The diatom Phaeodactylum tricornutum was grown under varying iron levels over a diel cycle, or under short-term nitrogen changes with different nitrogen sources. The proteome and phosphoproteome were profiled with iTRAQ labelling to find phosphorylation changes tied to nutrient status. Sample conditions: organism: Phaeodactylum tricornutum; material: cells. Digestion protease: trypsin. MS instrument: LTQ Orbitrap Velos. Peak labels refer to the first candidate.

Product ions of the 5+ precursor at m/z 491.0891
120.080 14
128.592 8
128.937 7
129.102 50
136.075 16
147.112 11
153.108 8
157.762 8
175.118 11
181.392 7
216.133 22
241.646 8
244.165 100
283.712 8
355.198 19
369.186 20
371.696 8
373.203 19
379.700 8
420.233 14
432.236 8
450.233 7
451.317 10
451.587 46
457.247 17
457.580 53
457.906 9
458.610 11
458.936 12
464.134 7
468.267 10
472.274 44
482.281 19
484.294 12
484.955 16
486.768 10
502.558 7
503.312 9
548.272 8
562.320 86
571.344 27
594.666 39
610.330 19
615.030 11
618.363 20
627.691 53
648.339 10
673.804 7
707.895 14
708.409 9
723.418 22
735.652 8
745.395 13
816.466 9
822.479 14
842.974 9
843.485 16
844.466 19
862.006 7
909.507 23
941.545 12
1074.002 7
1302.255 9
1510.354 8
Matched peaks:
147.112  y1
244.165  y2
373.203  y3
472.274  y4
571.344  y5
707.895  y13 2+
369.186  b3
610.330  b5
723.418  b6
822.479  b7
909.507  b8
842.974  b15 2+
562.320  b15 3+
594.666  b16 3+
627.691  b17 3+
129.102  y1-H2O
355.198  y3-H2O
216.133  int(SK)
648.339  int(PAPRPE)
What it could be:
  RPDIQLVSKPAPRPEPVVVEPK - very strong, 99%
PTMs: none; Share of listed intensity explained: 52%; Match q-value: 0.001; Observed mass: 2450.409 Da; Order taken from the database: R1-D3, I4-Q5, P10-E15